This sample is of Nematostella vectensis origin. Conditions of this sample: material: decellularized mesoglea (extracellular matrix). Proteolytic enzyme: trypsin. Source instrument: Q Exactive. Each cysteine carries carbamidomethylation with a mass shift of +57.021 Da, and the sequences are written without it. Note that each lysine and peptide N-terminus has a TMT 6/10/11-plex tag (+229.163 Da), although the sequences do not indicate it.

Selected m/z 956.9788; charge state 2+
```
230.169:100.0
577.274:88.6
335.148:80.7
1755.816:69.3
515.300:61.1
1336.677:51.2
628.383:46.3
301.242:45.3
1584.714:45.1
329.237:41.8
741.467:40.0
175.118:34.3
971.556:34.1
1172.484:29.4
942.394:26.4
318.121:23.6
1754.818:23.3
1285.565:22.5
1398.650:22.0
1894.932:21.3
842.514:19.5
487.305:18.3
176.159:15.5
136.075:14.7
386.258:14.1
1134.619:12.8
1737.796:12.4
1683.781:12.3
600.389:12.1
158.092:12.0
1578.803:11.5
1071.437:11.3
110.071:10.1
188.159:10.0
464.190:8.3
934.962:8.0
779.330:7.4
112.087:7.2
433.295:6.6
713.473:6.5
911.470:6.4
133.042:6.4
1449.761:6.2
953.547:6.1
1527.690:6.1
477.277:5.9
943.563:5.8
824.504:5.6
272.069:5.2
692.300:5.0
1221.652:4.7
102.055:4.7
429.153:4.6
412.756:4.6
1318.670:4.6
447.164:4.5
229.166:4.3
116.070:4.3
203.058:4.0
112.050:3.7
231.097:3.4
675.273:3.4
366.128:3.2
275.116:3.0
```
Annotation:
- y1, 175.118
- y2, 335.148
- y3, 464.190
- y4, 577.274
- y5, 692.300
- y6, 779.330
- y7, 942.394
- y8, 1071.437
- y9, 1172.484
- y10, 1285.565
- y11, 1398.650
- y12, 1527.690
- y13, 1584.714
- b1, 329.237
- b2, 386.258
- b3, 515.300
- b4, 628.383
- b5, 741.467
- b6, 842.514
- b7, 971.556
- b8, 1134.619
- b9, 1221.652
- b10, 1336.677
- b11, 1449.761
- b12, 1578.803
- y1-NH3, 158.092
- y2-NH3, 318.121
- y3-NH3, 447.164
- y5-NH3, 675.273
- b6-H2O, 824.504
- b7-H2O, 953.547
- b10-H2O, 1318.670
- a1, 301.242
- a3, 487.305
- a4, 600.389
- a5, 713.473
- a7, 943.563
- internal TE, 231.097
- internal YSD, 366.128
- imm(E), 102.055
- imm(R-NH3), 112.087
- imm(C(cam)), 133.042
- imm(Y), 136.075
- intact tag, 230.169
Top hit: VGELLTEYSDIECR
Probability: 99%
Formula: C79[13C]4H134N19[15N]O29S | Cleavages seen: 13 of 13 | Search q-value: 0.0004 | Protein: Uncharacterized protein (NEMVEDRAFT_v1g160673, A7RMS6) | Taxon: Nematostella vectensis | Residues whose order the peaks leave open: none